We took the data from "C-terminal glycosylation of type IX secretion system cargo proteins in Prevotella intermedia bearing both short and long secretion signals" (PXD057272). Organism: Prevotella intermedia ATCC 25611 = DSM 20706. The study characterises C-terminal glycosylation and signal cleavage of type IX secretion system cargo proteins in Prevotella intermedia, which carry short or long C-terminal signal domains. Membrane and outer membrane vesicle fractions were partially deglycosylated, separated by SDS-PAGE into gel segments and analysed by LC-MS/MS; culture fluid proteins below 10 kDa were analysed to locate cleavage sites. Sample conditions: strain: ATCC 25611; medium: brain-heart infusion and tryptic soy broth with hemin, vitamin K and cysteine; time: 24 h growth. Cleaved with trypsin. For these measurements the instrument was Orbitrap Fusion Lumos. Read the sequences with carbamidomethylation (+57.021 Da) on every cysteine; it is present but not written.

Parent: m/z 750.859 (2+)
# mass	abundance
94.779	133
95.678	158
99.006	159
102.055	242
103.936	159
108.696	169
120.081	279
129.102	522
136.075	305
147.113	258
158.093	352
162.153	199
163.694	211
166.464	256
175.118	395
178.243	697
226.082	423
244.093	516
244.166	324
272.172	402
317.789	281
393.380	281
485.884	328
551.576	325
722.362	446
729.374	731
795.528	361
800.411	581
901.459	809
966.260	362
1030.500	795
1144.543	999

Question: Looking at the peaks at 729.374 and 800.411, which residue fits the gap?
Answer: The gap comes to 71.037. The residue that fits is alanine (A), residue mass 71.037.

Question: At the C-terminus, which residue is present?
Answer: Arginine, written R.

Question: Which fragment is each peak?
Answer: 175.118: y1, 272.172: y2, 729.374: y5, 800.411: y6, 901.459: y7, 1030.500: y8, 1144.543: y9, 244.093: b2, 158.093: y1-NH3, 226.082: b2-H2O, 102.055: a1, 120.081: imm. F, 136.075: imm. Y

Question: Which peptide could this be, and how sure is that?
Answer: ENLNETAFFYPR 0.99

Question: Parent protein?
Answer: Alpha-2-macroglobulin (CLI71_08720, A0A2A6EEH8), residues 1107 to 1118; number of other genes with the same peptide: 13.